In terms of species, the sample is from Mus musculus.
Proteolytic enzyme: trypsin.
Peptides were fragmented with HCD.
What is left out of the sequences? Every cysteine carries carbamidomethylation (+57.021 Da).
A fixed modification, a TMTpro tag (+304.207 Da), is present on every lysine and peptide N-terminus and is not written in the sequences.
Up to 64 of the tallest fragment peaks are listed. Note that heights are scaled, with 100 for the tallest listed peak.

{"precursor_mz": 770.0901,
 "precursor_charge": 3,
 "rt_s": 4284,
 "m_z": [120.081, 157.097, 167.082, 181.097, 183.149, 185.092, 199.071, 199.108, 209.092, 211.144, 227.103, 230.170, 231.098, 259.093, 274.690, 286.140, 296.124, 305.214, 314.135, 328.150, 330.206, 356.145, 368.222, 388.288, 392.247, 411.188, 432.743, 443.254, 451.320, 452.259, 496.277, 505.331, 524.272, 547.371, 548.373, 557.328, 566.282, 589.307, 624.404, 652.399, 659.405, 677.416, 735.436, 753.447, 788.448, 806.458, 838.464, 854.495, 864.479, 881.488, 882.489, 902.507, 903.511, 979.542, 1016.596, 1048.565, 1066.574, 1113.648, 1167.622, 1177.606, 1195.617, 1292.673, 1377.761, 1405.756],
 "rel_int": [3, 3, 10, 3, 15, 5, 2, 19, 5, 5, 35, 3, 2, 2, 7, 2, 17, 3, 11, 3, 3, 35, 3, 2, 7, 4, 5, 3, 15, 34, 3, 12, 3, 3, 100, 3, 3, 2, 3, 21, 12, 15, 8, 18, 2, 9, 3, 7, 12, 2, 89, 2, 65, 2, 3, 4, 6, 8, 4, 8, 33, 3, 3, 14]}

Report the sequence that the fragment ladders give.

The neutral mass is 2307.248 Da for the 3+ precursor at m/z 770.0901.

y series, read from the C-terminus, beginning at water plus a proton (19.018):
y1 451.320: +432.302 = K(+304.21)
y2 548.373: +97.053 = P
y3 677.416: +129.043 = E
y4 806.458: +129.042 = E
y5 903.511: +97.053 = P
y6 1016.596: +113.085 = L/I
y7 1113.648: +97.052 = P
Between the last y ion and the whole peptide (MH+): 1194.61 = residues left unassigned

From a start of one proton (1.007), the b ions read from the N-terminal end:
b1 392.247: +391.240 = S with the terminal +304.21
b2 505.331: +113.084 = L/I
b3 652.399: +147.068 = F
b4 753.447: +101.048 = T
b5 882.489: +129.042 = E
b6 979.542: +97.053 = P
b7 1066.574: +87.032 = S
b8 1195.617: +129.043 = E
b9 1292.673: +97.056 = P
b10 1405.756: +113.083 = L/I

The peptide SLFTEPSEPLPEEPK is the match, with a theoretical mass of 2307.250 Da. Caveat: nothing in these steps tells L from I.

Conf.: 99%
Fragment matches:
ion	m/z
imm(F)	120.081
internal-PS-CO	157.097
internal-PS-H2O	167.082
internal-PL-CO	183.149
internal-PS	185.092
internal-EP-CO	199.108
internal-EP-H2O	209.092
internal-PL	211.144
internal-EP	227.103
internal-TE	231.098
internal-EE	259.093
y(2)++	274.690
internal-EPS-H2O	296.124
tag ion	305.214
internal-EPS	314.135
internal-TEP	328.150
y(3)-H2O++	330.206
internal-PEE	356.145
b(1)	392.247
internal-PSEP	411.188
y(5)-H2O++	443.254
y(1)	451.320
y(5)++	452.259
b(2)	505.331
internal-PSEPL	524.272
y(2)	548.373
y(7)++	557.328
internal-PLPEE	566.282
a(3)	624.404
b(3)	652.399
y(3)-H2O	659.405
y(3)	677.416
b(4)-H2O	735.436
b(4)	753.447
y(4)-H2O	788.448
y(4)	806.458
a(5)	854.495
b(5)-H2O	864.479
b(5)	882.489
y(5)	903.511
b(6)	979.542
y(6)	1016.596
b(7)-H2O	1048.565
b(7)	1066.574
y(7)	1113.648
a(8)	1167.622
b(8)-H2O	1177.606
b(8)	1195.617
b(9)	1292.673
a(10)	1377.761
b(10)	1405.756